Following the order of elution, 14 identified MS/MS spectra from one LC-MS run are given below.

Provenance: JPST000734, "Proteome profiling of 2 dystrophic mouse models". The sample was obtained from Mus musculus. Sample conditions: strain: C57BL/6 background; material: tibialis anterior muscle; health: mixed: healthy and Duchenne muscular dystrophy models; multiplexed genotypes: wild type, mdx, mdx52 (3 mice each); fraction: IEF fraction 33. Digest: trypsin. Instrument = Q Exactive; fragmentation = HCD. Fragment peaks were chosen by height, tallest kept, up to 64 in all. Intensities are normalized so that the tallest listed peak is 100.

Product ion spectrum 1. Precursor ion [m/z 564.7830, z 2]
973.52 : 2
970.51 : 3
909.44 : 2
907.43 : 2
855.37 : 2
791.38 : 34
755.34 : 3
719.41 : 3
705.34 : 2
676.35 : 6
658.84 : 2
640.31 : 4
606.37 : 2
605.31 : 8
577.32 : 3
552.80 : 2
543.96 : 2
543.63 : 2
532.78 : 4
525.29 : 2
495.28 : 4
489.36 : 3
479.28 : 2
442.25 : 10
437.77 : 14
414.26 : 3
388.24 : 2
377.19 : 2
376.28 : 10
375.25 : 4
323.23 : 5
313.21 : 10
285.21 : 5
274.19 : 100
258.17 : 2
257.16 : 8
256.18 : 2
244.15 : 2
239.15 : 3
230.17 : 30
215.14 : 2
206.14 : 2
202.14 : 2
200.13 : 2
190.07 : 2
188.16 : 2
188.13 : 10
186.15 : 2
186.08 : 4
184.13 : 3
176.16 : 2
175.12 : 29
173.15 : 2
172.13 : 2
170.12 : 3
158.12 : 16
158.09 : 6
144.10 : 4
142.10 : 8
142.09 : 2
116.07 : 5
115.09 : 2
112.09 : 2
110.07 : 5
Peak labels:
  175.12 y1 +R
  274.19 y2 +V
  855.37 b5
  158.09 y1-NH3
  256.18 y2-H2O
  257.16 y2-NH3
  605.31 y5-H2O
  442.25 b2-CH4SO
  676.35 b4-CH4SO
  791.38 b5-CH4SO
  532.78 prec-CH4SO++
  112.09 immonium R-NH3
  230.17 tag ion
Leading candidate: [TMT6plex]-M[Oxidation]EYADVR (prob. 85%)
Calculated mass: 1127.5484 Da | Error: +2.7 ppm | Intensity explained: 56% | Protein: Geranylgeranyl transferase type-2 subunit alpha (Rabggta, Q9JHK4)

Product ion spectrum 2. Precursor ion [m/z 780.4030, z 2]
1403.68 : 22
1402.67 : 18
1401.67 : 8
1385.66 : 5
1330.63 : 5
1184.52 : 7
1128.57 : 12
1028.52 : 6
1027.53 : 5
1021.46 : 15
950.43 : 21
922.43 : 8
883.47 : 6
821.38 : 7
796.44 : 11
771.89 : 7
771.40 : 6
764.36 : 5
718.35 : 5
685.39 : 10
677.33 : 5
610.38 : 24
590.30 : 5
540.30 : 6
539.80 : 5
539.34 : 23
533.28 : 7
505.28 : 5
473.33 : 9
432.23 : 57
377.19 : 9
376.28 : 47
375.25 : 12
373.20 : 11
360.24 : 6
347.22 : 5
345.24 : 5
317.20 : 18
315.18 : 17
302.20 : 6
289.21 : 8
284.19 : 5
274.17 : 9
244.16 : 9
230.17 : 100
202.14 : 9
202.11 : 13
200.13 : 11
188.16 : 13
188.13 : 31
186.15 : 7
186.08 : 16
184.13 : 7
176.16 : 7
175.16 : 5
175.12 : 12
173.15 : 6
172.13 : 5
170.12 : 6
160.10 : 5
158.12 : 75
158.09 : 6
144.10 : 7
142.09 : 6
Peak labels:
  376.28 y1 +K[TMT6plex]
  539.34 y2 +Y
  610.38 y3 +A
  796.44 y5 +GE
  883.47 y6 +S
  1027.53 y8 +GS
  1128.57 y9 +T
  317.20 b1 +[TMT6plex]-S
  432.23 b2 +D
  533.28 b3 +T
  590.30 b4 +G
  677.33 b5 +S
  764.36 b6 +S
  821.38 b7 +G
  950.43 b8 +E
  1021.46 b9 +A
  1184.52 b10 +Y
  289.21 a1
  505.28 a3
  922.43 a8
  771.40 prec-H2O++
  771.89 prec-NH3++
  230.17 tag ion
Leading candidate: [TMT6plex]-SDTGSSGEAYK[TMT6plex] (prob. 99%)
Calculated mass: 1558.7881 Da | Error: +2.2 ppm | Intensity explained: 48% | Protein: Presenilin-associated rhomboid-like protein, mitochondrial (Parl, Q5XJY4)

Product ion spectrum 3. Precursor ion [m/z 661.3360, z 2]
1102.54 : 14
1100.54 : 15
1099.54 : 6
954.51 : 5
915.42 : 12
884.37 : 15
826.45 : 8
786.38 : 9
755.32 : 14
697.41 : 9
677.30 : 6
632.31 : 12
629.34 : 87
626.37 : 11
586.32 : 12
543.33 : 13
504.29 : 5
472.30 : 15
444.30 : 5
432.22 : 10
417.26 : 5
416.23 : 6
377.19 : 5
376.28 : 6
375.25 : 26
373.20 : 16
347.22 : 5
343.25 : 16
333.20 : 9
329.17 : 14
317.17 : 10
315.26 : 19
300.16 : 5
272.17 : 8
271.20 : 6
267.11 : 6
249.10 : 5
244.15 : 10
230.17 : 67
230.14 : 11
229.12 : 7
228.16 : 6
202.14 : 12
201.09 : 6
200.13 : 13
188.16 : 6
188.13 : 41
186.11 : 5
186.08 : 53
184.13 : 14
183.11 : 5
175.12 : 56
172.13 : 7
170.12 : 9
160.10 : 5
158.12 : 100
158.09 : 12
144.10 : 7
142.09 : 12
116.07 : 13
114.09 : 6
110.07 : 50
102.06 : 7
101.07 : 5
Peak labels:
  175.12 y1 +R
  432.22 y3 +QE
  632.31 y5 +AE
  343.25 b1 +[TMT6plex]-I
  472.30 b2 +E
  543.33 b3 +A
  158.09 y1-NH3
  786.38 y7-CH4SO
  915.42 y8-CH4SO
  626.37 b4-CH4SO
  697.41 b5-CH4SO
  826.45 b6-CH4SO
  954.51 b7-CH4SO
  315.26 a1
  444.30 a2
  629.34 prec-CH4SO++
  101.07 immonium Q
  102.06 immonium E
  230.17 tag ion
Leading candidate: [TMT6plex]-IEAM[Oxidation]AEQER (prob. 99%)
Calculated mass: 1320.6547 Da | Error: +2.1 ppm | Intensity explained: 38% | Protein: Nuclear pore complex protein Nup133 (Nup133, Q8R0G9)

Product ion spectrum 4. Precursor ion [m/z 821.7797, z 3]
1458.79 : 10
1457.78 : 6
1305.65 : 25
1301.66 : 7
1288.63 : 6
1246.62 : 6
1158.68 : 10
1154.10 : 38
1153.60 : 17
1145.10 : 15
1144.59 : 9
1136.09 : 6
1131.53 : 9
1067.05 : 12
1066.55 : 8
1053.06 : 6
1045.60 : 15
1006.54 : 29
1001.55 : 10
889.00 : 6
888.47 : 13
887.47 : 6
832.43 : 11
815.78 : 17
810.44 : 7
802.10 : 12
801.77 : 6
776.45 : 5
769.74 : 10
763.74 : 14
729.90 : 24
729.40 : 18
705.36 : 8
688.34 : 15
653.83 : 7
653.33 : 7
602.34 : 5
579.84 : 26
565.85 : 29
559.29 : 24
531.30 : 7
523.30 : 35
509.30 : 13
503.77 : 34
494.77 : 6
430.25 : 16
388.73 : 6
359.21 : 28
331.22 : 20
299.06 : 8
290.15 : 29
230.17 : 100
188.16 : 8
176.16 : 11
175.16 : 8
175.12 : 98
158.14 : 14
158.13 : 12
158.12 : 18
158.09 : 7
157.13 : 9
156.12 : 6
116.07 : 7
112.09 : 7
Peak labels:
  175.12 y1 +R
  290.15 y2 +D
  776.45 y4 +K[TMT6plex]E
  388.73 y4++
  1006.54 y6 +TE
  503.77 y6++
  1305.65 y9 +PSD
  653.33 y9++
  1053.06 y14++
  359.21 b1 +[TMT6plex]-E
  430.25 b2 +A
  559.29 b3 +E
  688.34 b4 +E
  1045.60 b5 +K[TMT6plex]
  523.30 b5++
  1158.68 b6 +L
  579.84 b6++
  1457.78 b9 +PSD
  729.40 b9++
  1145.10 b14++
  158.09 y1-NH3
  888.47 y5-NH3
  494.77 y6-H2O++
  1288.63 y9-NH3
  1136.09 b14-H2O++
  331.22 a1
  531.30 a3
  815.78 prec-H2O+++
  602.34 K[TMT6plex]ED internal
  887.47 PSDTEK[TMT6plex] internal
  112.09 immonium R-NH3
  230.17 tag ion
  653.83 y9++ 13C
  729.90 b9++ 13C
  1458.79 b9 13C
Leading candidate: [TMT6plex]-EAEEK[TMT6plex]LPSDTEK[TMT6plex]EDR (prob. 99%)
Calculated mass: 2462.3109 Da | Error: +2.6 ppm | Intensity explained: 68% | Protein: Reticulon-4 (Rtn4, Q99P72)

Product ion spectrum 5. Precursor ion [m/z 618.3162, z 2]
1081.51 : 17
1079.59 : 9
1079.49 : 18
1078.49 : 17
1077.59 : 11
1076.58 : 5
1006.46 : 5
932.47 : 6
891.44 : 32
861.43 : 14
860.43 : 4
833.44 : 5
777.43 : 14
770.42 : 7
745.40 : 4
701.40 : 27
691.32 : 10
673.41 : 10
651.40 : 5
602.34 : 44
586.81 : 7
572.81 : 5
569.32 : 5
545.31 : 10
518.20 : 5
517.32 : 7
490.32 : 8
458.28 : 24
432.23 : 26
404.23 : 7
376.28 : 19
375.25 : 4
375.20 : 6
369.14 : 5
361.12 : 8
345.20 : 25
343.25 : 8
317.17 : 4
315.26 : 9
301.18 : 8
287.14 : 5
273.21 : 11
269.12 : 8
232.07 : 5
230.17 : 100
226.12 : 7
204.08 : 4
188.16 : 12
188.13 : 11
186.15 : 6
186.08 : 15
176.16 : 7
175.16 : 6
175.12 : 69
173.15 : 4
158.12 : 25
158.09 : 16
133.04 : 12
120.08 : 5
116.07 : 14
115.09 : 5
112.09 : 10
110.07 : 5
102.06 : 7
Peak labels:
  175.12 y1 +R
  375.20 y3 +AE
  691.32 y6 +GVC[Carbamidomethyl]
  891.44 y8 +SI
  345.20 b1 +[TMT6plex]-D
  432.23 b2 +S
  545.31 b3 +I
  602.34 b4 +G
  701.40 b5 +V
  861.43 b6 +C[Carbamidomethyl]
  932.47 b7 +A
  158.09 y1-NH3
  287.14 y2-NH3
  518.20 y4-NH3
  404.23 a2
  517.32 a3
  673.41 a5
  833.44 a6
  361.12 C[Carbamidomethyl]AE internal
  102.06 immonium E
  112.09 immonium R-NH3
  133.04 immonium C(cam)
  230.17 tag ion
Leading candidate: [TMT6plex]-DSIGVC[Carbamidomethyl]AER (prob. 99%)
Calculated mass: 1234.6179 Da | Error: -0.0 ppm | Intensity explained: 55% | Protein: Cytokine receptor-like factor 3 (Crlf3, Q9Z2L7)

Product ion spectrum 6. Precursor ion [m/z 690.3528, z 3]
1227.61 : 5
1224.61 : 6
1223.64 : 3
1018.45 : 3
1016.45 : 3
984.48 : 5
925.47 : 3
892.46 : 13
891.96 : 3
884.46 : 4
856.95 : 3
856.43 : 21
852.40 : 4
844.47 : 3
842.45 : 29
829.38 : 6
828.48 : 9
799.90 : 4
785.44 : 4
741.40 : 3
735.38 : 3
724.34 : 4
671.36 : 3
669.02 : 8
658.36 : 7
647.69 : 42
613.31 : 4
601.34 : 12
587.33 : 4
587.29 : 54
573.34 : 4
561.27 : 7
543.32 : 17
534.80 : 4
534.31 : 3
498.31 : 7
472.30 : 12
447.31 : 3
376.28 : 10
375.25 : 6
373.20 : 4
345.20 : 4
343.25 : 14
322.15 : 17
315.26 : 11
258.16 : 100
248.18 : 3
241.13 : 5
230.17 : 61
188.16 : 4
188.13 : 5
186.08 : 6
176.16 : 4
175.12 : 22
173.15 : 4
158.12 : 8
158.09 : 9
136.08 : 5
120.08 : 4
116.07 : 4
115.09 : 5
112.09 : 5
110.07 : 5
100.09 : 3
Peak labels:
  175.12 y1 +R
  322.15 y2 +M[Oxidation]
  343.25 b1 +[TMT6plex]-I
  472.30 b2 +E
  601.34 b3 +E
  658.36 b4 +G
  158.09 y1-NH3
  258.16 y2-CH4SO
  741.40 b5-CH4SO
  856.43 b6-CH4SO
  984.48 b7-CH4SO
  315.26 a1
  573.34 a3
  669.02 prec-CH4SO+++
  112.09 immonium R-NH3
  230.17 tag ion
Leading candidate: [TMT6plex]-IEEGM[Oxidation]DQINK[TMT6plex]DM[Oxidation]R (prob. 99%)
Calculated mass: 2068.0335 Da | Error: +1.5 ppm | Intensity explained: 47% | Protein: Synaptosomal-associated protein 23 (Snap23, O09044)

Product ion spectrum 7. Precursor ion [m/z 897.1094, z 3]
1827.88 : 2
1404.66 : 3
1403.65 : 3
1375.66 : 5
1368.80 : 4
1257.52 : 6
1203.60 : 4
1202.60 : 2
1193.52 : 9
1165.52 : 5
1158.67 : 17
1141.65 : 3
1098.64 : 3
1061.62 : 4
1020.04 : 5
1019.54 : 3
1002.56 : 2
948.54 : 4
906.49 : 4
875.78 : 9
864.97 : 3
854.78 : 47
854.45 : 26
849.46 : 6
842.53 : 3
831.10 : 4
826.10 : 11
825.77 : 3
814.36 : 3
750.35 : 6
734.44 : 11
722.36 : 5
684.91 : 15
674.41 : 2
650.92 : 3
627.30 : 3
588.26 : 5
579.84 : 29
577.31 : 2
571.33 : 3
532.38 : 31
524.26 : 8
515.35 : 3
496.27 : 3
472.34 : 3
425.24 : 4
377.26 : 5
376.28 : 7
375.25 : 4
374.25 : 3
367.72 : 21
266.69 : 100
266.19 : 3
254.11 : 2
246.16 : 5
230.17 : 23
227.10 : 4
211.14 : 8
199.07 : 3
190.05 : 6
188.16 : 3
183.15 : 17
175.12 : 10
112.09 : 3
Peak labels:
  175.12 y1 +R
  532.38 y2 +K[TMT6plex]
  266.69 y2++
  734.44 y4 +SD
  367.72 y4++
  849.46 y5 +D
  425.24 y5++
  948.54 y6 +V
  1061.62 y7 +I
  1158.67 y8 +P
  579.84 y8++
  1368.80 y10 +PL
  684.91 y10++
  864.97 y14++
  190.05 b1 +[Acetyl]-M[Oxidation]
  588.26 b4 +QNR
  814.36 b6 +PE
  515.35 y2-NH3
  1141.65 y8-NH3
  571.33 y8-NH3++
  254.11 b2-CH4SO
  524.26 b4-CH4SO
  750.35 b6-CH4SO
  1257.52 b11-CH4SO
  875.78 prec-CH4SO+++
  183.15 PL-CO internal
  211.14 PL internal
  227.10 PE internal
  496.27 QNRP internal
  627.30 PIVDSD internal
  112.09 immonium R-NH3
  230.17 tag ion
Leading candidate: [Acetyl]-M[Oxidation]QNRPEM[Oxidation]GSSEPLPIVDSDK[TMT6plex]R (prob. 99%)
Calculated mass: 2688.3050 Da | Error: +0.5 ppm | Intensity explained: 66% | Protein: non-specific serine/threonine protein kinase (Mknk1, Q3U1I8)

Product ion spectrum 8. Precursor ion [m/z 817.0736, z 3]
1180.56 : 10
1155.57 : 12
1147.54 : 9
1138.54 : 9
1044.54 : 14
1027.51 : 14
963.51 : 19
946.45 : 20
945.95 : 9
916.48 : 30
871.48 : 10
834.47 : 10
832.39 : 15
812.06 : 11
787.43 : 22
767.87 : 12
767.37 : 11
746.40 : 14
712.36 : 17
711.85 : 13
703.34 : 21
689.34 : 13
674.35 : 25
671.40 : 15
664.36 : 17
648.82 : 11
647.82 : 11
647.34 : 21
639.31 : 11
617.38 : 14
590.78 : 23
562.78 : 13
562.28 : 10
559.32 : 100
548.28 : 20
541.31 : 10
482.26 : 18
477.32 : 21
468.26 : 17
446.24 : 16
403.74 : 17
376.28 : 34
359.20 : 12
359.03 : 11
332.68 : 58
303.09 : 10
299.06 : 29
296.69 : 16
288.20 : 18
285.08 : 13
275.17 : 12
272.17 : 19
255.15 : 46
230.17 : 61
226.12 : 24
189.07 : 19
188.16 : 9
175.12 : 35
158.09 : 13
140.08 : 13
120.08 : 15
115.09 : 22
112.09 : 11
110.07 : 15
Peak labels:
  175.12 y1 +R
  272.17 y2 +P
  359.20 y3 +S
  446.24 y4 +S
  559.32 y5 +L
  674.35 y6 +D
  787.43 y7 +L
  916.48 y8 +E
  1044.54 y9 +Q
  275.17 b2++ +[TMT6plex]-YR
  664.36 b3 +D
  332.68 b3++
  834.47 b5 +VA
  963.51 b6 +E
  482.26 b6++
  562.28 b7++ +C[Carbamidomethyl]
  1180.56 b8 +G
  590.78 b8++
  639.31 b9++ +P
  703.34 b10++ +Q
  767.37 b11++ +Q
  945.95 b14++ +ELD
  158.09 y1-NH3
  255.15 y2-NH3
  541.31 y5-H2O
  1027.51 y9-NH3
  1155.57 y10-NH3
  647.34 b3-NH3
  746.40 b4-NH3
  226.12 PQ internal
  112.09 immonium R-NH3
  230.17 tag ion
  562.78 b7++ 13C
  767.87 b11++ 13C
  946.45 b14++ 13C
Leading candidate: [TMT6plex]-YRDVAEC[Carbamidomethyl]GPQQELDLSSPR (prob. 99%)
Calculated mass: 2448.1906 Da | Error: +3.4 ppm | Intensity explained: 63% | Protein: Mini-chromosome maintenance complex-binding protein (Mcmbp, Q8R3C0)

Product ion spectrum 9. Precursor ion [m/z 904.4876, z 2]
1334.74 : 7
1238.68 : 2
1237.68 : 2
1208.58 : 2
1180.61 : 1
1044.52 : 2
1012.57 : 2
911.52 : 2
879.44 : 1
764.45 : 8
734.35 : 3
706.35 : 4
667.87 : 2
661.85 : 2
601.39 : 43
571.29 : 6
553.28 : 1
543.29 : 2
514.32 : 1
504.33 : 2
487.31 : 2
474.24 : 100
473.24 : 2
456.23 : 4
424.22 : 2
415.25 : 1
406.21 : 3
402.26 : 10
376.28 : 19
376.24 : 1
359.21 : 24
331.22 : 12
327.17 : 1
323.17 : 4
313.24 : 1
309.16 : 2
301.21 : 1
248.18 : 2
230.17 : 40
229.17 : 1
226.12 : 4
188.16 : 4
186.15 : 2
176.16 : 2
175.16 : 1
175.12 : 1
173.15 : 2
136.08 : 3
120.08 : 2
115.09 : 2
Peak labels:
  376.28 y1 +K[TMT6plex]
  504.33 y2 +Q
  601.39 y3 +P
  764.45 y4 +Y
  911.52 y5 +F
  1012.57 y6 +T
  1237.68 y8 +PQ
  1334.74 y9 +P
  667.87 y9++
  359.21 b1 +[TMT6plex]-E
  474.24 b2 +D
  571.29 b3 +P
  1044.52 b7
  487.31 y2-NH3
  456.23 b2-H2O
  553.28 b3-H2O
  879.44 b6-H2O
  331.22 a1
  543.29 a3
  226.12 PQ internal
  309.16 PQT-H2O internal
  323.17 PPQ internal
  327.17 PQT internal
  424.22 PPQT internal
  734.35 PPQTFY internal
  120.08 immonium F
  136.08 immonium Y
  230.17 tag ion
  1238.68 y8 13C
Leading candidate: [TMT6plex]-EDPPQTFYPQK[TMT6plex] (prob. 99%)
Calculated mass: 1806.9558 Da | Error: +2.7 ppm | Intensity explained: 87% | Protein: Tight junction protein 1 (Tjp1, P39447)

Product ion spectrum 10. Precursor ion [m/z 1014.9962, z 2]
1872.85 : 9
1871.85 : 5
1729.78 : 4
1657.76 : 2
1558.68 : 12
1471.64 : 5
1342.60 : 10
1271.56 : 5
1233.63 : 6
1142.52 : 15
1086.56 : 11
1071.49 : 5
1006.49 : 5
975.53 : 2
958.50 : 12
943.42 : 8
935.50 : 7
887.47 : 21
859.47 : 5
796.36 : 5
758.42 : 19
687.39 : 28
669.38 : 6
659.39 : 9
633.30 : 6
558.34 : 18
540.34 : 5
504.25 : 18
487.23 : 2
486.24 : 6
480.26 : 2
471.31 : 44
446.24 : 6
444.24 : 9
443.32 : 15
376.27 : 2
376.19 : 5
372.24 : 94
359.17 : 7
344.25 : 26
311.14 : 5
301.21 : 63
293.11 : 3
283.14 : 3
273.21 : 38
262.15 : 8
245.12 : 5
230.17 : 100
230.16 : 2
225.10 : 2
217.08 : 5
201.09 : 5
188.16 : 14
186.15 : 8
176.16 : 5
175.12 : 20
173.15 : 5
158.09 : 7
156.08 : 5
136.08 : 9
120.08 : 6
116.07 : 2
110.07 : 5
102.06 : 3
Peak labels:
  175.12 y1 +R
  262.15 y2 +S
  376.19 y3 +N
  504.25 y4 +Q
  633.30 y5 +E
  796.36 y6 +Y
  943.42 y7 +F
  1071.49 y8 +Q
  1142.52 y9 +A
  1271.56 y10 +E
  1342.60 y11 +A
  1471.64 y12 +E
  1558.68 y13 +S
  1657.76 y14 +V
  301.21 b1 +[TMT6plex]-A
  372.24 b2 +A
  471.31 b3 +V
  558.34 b4 +S
  687.39 b5 +E
  758.42 b6 +A
  887.47 b7 +E
  958.50 b8 +A
  1086.56 b9 +Q
  1233.63 b10 +F
  158.09 y1-NH3
  245.12 y2-NH3
  359.17 y3-NH3
  486.24 y4-H2O
  487.23 y4-NH3
  540.34 b4-H2O
  669.38 b5-H2O
  273.21 a1
  344.25 a2
  443.32 a3
  659.39 a5
  859.47 a7
  1006.49 prec-NH3++
  201.09 EA internal
  217.08 SE internal
  283.14 FY-CO internal
  293.11 YE internal
  311.14 FY internal
  102.06 immonium E
  120.08 immonium F
  136.08 immonium Y
  230.17 tag ion
Leading candidate: [TMT6plex]-AAVSEAEAQFYEQNSR (prob. 99%)
Calculated mass: 2027.9751 Da | Error: +1.3 ppm | Intensity explained: 88% | Protein: Alpha-N-acetylglucosaminidase (Naglu, O88325)

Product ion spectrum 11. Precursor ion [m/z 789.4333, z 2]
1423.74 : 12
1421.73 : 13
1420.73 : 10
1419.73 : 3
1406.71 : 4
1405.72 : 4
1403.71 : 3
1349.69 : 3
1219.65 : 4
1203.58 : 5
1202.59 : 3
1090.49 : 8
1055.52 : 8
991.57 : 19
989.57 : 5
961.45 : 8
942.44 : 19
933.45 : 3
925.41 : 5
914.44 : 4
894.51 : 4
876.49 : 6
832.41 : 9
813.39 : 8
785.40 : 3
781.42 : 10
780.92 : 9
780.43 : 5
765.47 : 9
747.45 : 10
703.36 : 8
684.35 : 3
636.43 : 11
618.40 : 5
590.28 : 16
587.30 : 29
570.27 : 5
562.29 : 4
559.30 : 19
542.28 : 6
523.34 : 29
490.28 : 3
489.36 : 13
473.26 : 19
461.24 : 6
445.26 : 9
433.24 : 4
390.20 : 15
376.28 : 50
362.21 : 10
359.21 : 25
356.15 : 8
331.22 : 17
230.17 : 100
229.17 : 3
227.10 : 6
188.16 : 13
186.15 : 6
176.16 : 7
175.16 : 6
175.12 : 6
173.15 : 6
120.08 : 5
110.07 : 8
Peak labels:
  376.28 y1 +K[TMT6plex]
  523.34 y2 +F
  636.43 y3 +I
  765.47 y4 +E
  894.51 y5 +E
  991.57 y6 +P
  1219.65 y8 +NN
  359.21 b1 +[TMT6plex]-E
  473.26 b2 +N
  587.30 b3 +N
  684.35 b4 +P
  813.39 b5 +E
  942.44 b6 +E
  1055.52 b7 +I
  1202.59 b8 +F
  570.27 b3-NH3
  925.41 b6-NH3
  331.22 a1
  445.26 a2
  559.30 a3
  785.40 a5
  914.44 a6
  780.43 prec-H2O++
  780.92 prec-NH3++
  227.10 PE internal
  356.15 PEE internal
  390.20 EIF internal
  120.08 immonium F
  230.17 tag ion
  781.42 prec-NH3++ 13C
Leading candidate: [TMT6plex]-ENNPEEIFK[TMT6plex] (prob. 99%)
Calculated mass: 1576.8503 Da | Error: +1.1 ppm | Intensity explained: 66%
Probable second peptide in the scan: [TMT6plex]-C[Carbamidomethyl]AELEEELK[TMT6plex], charge 2, m/z 789.93; its peaks: b2 461.24, y2 489.36, b3 590.28, y3 618.40, b4 703.36, y4 747.45, b5 832.41, y5 876.49, b6 961.45, y6 989.57, b7 1090.49, b8 1203.58

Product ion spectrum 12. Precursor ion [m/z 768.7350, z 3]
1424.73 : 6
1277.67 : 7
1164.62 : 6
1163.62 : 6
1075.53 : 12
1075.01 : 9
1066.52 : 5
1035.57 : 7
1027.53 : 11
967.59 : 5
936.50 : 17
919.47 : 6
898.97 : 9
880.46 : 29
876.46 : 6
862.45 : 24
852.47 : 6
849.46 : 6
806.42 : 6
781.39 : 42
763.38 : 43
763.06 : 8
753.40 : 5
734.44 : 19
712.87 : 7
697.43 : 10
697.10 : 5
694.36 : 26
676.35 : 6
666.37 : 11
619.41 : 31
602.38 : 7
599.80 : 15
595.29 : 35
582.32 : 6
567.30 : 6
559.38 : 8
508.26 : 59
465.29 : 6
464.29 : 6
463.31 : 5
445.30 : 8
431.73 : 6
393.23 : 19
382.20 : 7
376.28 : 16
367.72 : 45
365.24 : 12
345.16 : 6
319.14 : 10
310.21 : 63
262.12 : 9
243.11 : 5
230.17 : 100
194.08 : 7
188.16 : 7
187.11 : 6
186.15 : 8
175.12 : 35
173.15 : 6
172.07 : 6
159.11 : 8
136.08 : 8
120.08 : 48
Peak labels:
  175.12 y1 +R
  619.41 y3 +SK[TMT6plex]
  310.21 y3++
  734.44 y4 +D
  367.72 y4++
  849.46 y5 +D
  936.50 y6 +S
  1035.57 y7 +V
  1163.62 y9 +GA
  582.32 y9++
  1277.67 y10 +N
  1424.73 y11 +F
  712.87 y11++
  898.97 y15++
  393.23 b1 +[TMT6plex]-Y
  508.26 b2 +D
  595.29 b3 +S
  694.36 b4 +V
  781.39 b5 +S
  880.46 b6 +V
  1027.53 b7 +F
  602.38 y3-NH3
  919.47 y6-NH3
  753.40 y12-H2O++
  676.35 b4-H2O
  763.38 b5-H2O
  862.45 b6-H2O
  365.24 a1
  567.30 a3
  666.37 a4
  852.47 a6
  763.06 prec-NH3+++
  159.11 SV-CO internal
  172.07 NG internal
  187.11 SV internal
  243.11 NGA internal
  262.12 FN internal
  319.14 FNG internal
  445.30 SK[TMT6plex] internal
  120.08 immonium F
  136.08 immonium Y
  230.17 tag ion
  1164.62 y9 13C
Leading candidate: [TMT6plex]-YDSVSVFNGAVSDDSK[TMT6plex]R (prob. 99%)
Calculated mass: 2303.1799 Da | Error: +1.4 ppm | Intensity explained: 84% | Protein: Procollagen C-endopeptidase enhancer 1 (Pcolce, Q61398)

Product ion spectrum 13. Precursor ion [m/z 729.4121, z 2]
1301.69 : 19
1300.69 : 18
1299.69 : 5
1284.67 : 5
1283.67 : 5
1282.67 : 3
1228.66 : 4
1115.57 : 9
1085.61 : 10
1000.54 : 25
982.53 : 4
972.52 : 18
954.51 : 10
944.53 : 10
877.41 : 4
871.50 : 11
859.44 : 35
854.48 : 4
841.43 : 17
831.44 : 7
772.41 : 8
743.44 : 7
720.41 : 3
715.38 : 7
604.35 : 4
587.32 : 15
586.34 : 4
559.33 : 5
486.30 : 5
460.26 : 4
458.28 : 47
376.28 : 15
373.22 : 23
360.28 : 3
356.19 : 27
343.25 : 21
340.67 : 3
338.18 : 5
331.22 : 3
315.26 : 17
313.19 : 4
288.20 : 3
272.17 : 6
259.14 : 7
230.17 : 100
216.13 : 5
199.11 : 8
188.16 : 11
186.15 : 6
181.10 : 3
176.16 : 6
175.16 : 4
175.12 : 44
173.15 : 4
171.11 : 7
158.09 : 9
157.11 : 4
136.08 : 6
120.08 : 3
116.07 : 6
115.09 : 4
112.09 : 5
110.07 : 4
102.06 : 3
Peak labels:
  175.12 y1 +R
  373.22 y3 +PT
  486.30 y4 +I
  743.44 y7 +GSI
  871.50 y8 +Q
  1000.54 y9 +E
  1115.57 y10 +D
  343.25 b1 +[TMT6plex]-L
  458.28 b2 +D
  587.32 b3 +E
  715.38 b4 +Q
  772.41 b5 +G
  859.44 b6 +S
  972.52 b7 +I
  1085.61 b8 +I
  157.11 y1-H2O
  158.09 y1-NH3
  259.14 y2-NH3
  356.19 y3-NH3
  854.48 y8-NH3
  982.53 y9-H2O
  841.43 b6-H2O
  954.51 b7-H2O
  315.26 a1
  559.33 a3
  831.44 a6
  944.53 a7
  720.41 prec-H2O++
  171.11 PT-CO internal
  181.10 PT-H2O internal
  199.11 PT internal
  102.06 immonium E
  112.09 immonium R-NH3
  230.17 tag ion
Leading candidate: [TMT6plex]-LDEQGSIIPTR (prob. 99%)
Calculated mass: 1456.8088 Da | Error: +0.5 ppm | Intensity explained: 75% | Protein: Anaphase-promoting complex subunit 4 (Anapc4, Q91W96)

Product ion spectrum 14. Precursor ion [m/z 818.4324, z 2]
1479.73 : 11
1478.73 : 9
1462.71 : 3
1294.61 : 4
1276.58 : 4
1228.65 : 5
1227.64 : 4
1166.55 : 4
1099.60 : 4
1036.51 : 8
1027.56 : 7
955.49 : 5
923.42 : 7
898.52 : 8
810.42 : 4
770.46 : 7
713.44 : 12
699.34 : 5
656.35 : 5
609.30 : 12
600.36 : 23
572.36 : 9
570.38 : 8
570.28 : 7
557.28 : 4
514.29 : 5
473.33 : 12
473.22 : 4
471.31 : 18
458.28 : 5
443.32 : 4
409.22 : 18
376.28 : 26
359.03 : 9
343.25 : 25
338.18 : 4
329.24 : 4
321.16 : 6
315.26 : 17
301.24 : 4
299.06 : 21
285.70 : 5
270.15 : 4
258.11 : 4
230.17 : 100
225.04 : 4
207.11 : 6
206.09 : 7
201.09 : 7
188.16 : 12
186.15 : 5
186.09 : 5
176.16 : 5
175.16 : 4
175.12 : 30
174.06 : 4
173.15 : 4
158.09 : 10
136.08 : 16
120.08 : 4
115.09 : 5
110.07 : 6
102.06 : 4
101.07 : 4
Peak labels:
  175.12 y1 +R
  338.18 y2 +Y
  409.22 y3 +A
  609.30 y5 +AE
  923.42 y8 +GQE
  1036.51 y9 +L
  343.25 b1 +[TMT6plex]-L
  471.31 b2 +Q
  600.36 b3 +E
  713.44 b4 +L
  770.46 b5 +G
  898.52 b6 +Q
  1027.56 b7 +E
  1227.64 b9 +AE
  158.09 y1-NH3
  321.16 y2-NH3
  1276.58 y11-NH3
  315.26 a1
  443.32 a2
  572.36 a3
  186.09 GQ internal
  201.09 EA internal
  258.11 QE internal
  101.07 immonium Q
  102.06 immonium E
  136.08 immonium Y
  230.17 tag ion
  1228.65 b9 13C
Leading candidate: [TMT6plex]-LQELGQEAEAYR (prob. 99%)
Calculated mass: 1634.8467 Da | Error: +2.2 ppm | Intensity explained: 62% | Protein: Golgin subfamily A member 4 (Golga4, Q91VW5)